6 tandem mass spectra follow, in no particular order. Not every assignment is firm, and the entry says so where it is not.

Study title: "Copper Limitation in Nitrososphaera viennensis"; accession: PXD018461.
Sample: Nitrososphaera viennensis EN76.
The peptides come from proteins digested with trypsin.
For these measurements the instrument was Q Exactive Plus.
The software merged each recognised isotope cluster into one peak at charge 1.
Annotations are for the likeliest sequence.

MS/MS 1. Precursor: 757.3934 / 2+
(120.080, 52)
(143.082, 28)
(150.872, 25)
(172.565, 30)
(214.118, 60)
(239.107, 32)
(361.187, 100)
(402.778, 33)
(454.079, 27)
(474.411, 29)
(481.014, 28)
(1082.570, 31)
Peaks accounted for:
mz,ion
1082.570,y10
143.082,b1
214.118,b2
361.187,b3
120.080,immonium F
Top hit: (carb)-VAFASTYAAFIPGR
Reliability: low, 40%

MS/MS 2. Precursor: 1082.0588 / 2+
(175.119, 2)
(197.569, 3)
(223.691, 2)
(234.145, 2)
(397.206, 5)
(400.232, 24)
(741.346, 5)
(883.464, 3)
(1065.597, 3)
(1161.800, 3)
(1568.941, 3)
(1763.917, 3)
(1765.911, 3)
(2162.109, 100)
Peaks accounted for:
mz,ion
234.145,y2
397.206,y3
741.346,y7
400.232,b3
1065.597,b9
1765.911,b17
883.464,b17++
2162.109,prec
Top hit: RKDPVEVIQDAAVSAADYSK at M+1
Reliability: fairly high, 90%

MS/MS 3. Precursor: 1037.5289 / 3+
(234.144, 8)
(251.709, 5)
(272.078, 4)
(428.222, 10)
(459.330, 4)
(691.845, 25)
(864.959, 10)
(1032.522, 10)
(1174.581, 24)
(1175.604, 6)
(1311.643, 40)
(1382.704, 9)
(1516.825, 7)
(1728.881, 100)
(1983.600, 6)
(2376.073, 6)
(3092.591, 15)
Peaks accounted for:
mz,ion
234.144,y2
1516.825,y13
1728.881,y15
864.959,y15++
428.222,b3
1174.581,b10
1311.643,b11
1382.704,b12
691.845,b12++
Top hit: (carb)-RIDTVVMSTQHAPDIGMNQLREEVISK
Reliability: low, 40%

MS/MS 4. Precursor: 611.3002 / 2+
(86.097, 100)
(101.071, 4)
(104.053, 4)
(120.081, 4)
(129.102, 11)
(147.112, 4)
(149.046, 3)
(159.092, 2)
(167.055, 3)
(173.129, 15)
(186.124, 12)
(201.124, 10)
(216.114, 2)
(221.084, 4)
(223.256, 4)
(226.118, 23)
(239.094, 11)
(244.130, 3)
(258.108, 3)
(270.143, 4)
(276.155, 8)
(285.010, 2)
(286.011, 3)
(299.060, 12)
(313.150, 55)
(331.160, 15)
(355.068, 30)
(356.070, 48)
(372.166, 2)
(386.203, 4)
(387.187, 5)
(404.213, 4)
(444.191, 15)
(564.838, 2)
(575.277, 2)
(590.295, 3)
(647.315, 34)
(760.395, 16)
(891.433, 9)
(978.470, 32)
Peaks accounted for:
mz,ion
147.112,y1
276.155,y2
404.213,y3
590.295,y4
647.315,y5
760.395,y6
891.433,y7
978.470,y8
244.130,b2
331.160,b3
575.277,b5
129.102,y1-H2O
386.203,y3-H2O
387.187,y3-NH3
226.118,b2-H2O
313.150,b3-H2O
444.191,b4-H2O
173.129,IS-CO internal
201.124,IS internal
258.108,QE internal
372.166,GWQ internal
86.097,immonium L/I
101.071,immonium Q
104.053,immonium M
159.092,immonium W
Top hit: (carb)-SISMIGWQEK
Reliability: fairly high, 90%

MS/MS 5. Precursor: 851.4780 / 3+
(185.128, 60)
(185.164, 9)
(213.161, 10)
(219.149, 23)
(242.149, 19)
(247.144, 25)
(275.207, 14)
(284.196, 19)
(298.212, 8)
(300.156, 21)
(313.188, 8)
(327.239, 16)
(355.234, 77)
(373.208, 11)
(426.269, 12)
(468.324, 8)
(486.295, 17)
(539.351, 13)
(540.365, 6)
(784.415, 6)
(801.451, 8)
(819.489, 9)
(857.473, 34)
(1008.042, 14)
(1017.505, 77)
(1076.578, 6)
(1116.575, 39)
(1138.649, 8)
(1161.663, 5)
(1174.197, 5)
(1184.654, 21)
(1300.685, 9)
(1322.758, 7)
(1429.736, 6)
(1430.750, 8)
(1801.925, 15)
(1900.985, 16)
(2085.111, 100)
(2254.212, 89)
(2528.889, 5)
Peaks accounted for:
mz,ion
275.207,y2
857.473,y8
1017.505,y9
1116.575,y10
1300.685,y12
1429.736,y13
2254.212,y21
185.128,b2
298.212,b3
355.234,b4
468.324,b5
539.351,b6
1322.758,b13
327.239,a4
185.164,LV-CO internal
213.161,LV internal
242.149,AIG internal
284.196,IGI internal
300.156,EAV internal
1430.750,y13 M+1
Top hit: LAIGIALVNEKEALVC(cam)GPEEAVKK at M+1
Reliability: high, 98%

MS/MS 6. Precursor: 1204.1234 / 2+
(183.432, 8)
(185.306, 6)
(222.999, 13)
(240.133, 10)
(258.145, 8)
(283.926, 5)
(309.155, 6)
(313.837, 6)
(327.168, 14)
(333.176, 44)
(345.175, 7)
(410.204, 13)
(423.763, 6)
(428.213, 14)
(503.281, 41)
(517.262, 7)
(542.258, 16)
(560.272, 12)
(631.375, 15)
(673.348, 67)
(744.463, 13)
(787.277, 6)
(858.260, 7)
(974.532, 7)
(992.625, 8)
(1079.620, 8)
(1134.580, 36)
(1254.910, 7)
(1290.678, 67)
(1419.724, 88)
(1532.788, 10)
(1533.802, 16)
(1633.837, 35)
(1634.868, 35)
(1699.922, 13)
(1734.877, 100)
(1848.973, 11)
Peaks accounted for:
mz,ion
333.176,y3
503.281,y5
631.375,y6
744.463,y7
1134.580,y10
1290.678,y12
1419.724,y13
1532.788,y14
1633.837,y15
1734.877,y16
258.145,b2
345.175,b3
560.272,b5
673.348,b6
240.133,b2-H2O
327.168,b3-H2O
428.213,b4-H2O
542.258,b5-H2O
1533.802,y14 M+1
Top hit: (carb)-LTSTNLTTLEGVC(cam)TEIKGIGEK
Reliability: fairly high, 90%